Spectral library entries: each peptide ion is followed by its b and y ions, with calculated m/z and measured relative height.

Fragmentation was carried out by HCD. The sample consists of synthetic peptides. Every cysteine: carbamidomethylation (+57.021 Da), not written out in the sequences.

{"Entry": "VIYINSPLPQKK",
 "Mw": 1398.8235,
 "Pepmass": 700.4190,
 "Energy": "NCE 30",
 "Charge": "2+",
 "Mz": [147.113,213.160,275.208,376.223,403.266,456.269,489.307,500.319,512.811,594.343,603.350,613.403,650.885,690.382,710.456,787.435,797.488,900.519,911.531,1024.615,1187.678,1300.762],
 "I": [12,77,12,72,3,11,6,77,14,100,3,3,20,8,54,1,44,5,100,54,96,3],
 "ion": ["y1","b2","y2","b3","y3","y8 2+","b4","y4","y9 2+","y10 2+","b5","y5","y11 2+","b6","y6","b7","y7","b8","y8","y9","y10","y11"]}

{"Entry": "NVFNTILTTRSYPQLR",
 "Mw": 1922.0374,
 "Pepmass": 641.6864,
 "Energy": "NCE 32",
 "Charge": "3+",
 "Mz": [175.119,214.119,361.187,513.314,561.307,617.849,674.391,724.915,763.410,781.936,855.470],
 "I": [6,17,5,2,4,10,8,12,2,31,100],
 "ion": ["y1","b2","b3","y4","y9 2+","y10 2+","y11 2+","y12 2+","y6","y13 2+","y14 2+"]}

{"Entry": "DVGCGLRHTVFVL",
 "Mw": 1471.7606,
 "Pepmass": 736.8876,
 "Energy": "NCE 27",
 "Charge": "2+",
 "Mz": [132.102,215.103,231.170,272.124,378.239,448.214,498.738,548.272,621.806,629.840,671.340,679.374,715.414,758.361,871.515,895.420,996.468,1041.620,1095.536,1242.605,1258.672],
 "I": [3,4,7,1,3,4,29,52,100,6,53,4,1,4,3,4,3,2,11,4,3],
 "ion": ["y1","b2","y2","b3","y3","b8 2+","b9 2+","b10 2+","b11 2+","y11 2+","b12 2+","y12 2+","y6","b7","y7","b8","b9","y9","b10","b11","y11"]}

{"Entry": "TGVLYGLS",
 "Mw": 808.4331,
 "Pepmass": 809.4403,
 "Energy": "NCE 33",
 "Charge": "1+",
 "Mz": [159.076,219.134,258.145,371.229,439.219,534.292,591.314,704.398],
 "I": [10,9,100,32,12,10,12,7],
 "ion": ["b2","y2","b3","b4","y4","b5","b6","b7"]}

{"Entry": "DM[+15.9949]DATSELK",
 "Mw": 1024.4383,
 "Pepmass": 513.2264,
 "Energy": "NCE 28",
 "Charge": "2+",
 "Mz": [147.113,260.197,263.070,378.097,389.239,449.134,455.713,476.271,550.181,577.319,648.356,763.383,766.256],
 "I": [10,19,32,18,3,6,10,16,3,31,31,100,2],
 "ion": ["y1","y2","b2","b3","y3","b4","y8 2+","y4","b5","y5","y6","y7","b7"]}

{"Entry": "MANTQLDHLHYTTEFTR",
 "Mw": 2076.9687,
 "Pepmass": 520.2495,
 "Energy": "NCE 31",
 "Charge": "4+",
 "Mz": [175.119,203.085,212.121,276.167,317.128,418.175,423.235,435.551,459.222,527.751,552.278,554.274,581.277,584.293,587.957,625.971,649.650,652.823,653.325,710.336,713.333,754.373,766.878,830.908,881.431,917.436,938.453,1024.488,1054.495,1167.579],
 "I": [15,29,2,9,5,3,47,2,3,17,36,4,8,7,22,13,18,31,100,41,2,70,62,22,45,52,3,4,42,9],
 "ion": ["y1","b2","y3 2+","y2","b3","b4","y3","y10 3+","y7 2+","y8 2+","y4","y13 3+","b10 2+","y9 2+","y14 3+","y15 3+","y16 3+","y10 2+","y5","y11 2+","b12 2+","y6","y12 2+","y13 2+","y14 2+","y7","y15 2+","b9","y8","y9"]}

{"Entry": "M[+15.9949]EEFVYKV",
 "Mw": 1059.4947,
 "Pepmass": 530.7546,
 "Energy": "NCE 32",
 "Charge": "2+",
 "Mz": [118.086,246.181,277.085,406.128,409.245,508.313,553.196,652.265,655.381,784.424,913.467],
 "I": [45,100,54,60,66,20,46,16,32,23,11],
 "ion": ["y1","y2","b2","b3","y3","y4","b4","b5","y5","y6","y7"]}